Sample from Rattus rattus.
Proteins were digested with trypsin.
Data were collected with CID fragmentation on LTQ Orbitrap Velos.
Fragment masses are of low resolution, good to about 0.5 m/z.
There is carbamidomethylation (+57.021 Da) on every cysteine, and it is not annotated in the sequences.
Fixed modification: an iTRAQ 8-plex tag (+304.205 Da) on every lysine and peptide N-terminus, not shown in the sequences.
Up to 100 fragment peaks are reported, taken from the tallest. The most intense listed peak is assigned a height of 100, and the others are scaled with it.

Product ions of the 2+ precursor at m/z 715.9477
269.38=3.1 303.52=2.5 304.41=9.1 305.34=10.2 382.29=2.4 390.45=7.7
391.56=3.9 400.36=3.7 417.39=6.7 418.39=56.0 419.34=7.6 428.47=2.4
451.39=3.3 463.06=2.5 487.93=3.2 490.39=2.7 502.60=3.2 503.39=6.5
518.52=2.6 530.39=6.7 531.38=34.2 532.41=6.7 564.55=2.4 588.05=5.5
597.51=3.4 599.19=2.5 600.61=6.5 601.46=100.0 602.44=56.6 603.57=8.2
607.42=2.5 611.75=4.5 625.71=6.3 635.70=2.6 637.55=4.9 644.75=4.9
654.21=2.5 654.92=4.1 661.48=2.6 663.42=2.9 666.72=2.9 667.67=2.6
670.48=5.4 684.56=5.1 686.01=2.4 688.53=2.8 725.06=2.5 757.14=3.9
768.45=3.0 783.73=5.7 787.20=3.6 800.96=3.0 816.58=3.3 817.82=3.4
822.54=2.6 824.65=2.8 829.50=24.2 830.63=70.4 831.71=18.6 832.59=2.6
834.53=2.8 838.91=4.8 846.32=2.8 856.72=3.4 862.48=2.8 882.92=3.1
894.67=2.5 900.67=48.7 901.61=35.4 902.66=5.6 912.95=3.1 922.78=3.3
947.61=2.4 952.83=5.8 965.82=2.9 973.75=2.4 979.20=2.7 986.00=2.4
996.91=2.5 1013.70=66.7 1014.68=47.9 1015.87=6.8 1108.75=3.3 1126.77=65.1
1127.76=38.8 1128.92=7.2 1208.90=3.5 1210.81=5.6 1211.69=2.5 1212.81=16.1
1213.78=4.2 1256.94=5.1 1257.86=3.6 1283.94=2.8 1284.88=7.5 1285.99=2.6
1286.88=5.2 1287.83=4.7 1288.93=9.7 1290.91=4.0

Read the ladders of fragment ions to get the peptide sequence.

For precursor m/z 715.9477 and charge 2+: neutral mass 1429.881 Da.

Reading from the C-terminal end, the y series starts at water plus a proton (19.018):
y2 304.41: +285.39 = a mass that would fit E + R, or V + W
y3 417.39: +112.98 = L/I
y4 530.39: +113.00 = L/I
y5 601.46: +71.07 = A
y7 829.50: +228.04 = a mass that would fit D + L/I, or E + V, or M + P, or N + N
y8 900.67: +71.17 = A
y9 1013.70: +113.03 = L/I
Step from the last y ion to MH+: 417.19 = L/I with the terminal +304.21

In the b series, reading runs from the N-terminus and begins at a proton (1.007):
b1 418.39: +417.38 = L/I with the terminal +304.21
b2 531.38: +112.99 = L/I
b? 830.63: +299.25 = a mass that would fit L/I + W
b? 1256.94: +426.31 = an unassigned stretch
MH+ - H2O - last b ion: 155.94 = R

The complement of y 304.41 lies 129.45 from b 1256.94: E

These steps get as far as LLA<228.04>ALLER, leaving the gaps open. Mass does not tell L from I, so L stands for either.

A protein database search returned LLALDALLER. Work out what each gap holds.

LD weighs 228.111, for the gap of 228.04.
Its calculated mass is 1429.881 Da, and the precursor gives 1429.881.

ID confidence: 99%
Peak assignments:
304.41: y2
417.39: y3
530.39: y4
601.46: y5
829.50: y7
900.67: y8
1013.70: y9
418.39: b1
531.38: b2
830.63: b5
1256.94: b9
390.45: a1
503.39: a2
419.34: b1 iso1
532.41: b2 iso1
831.71: b5 iso1
1257.86: b9 iso1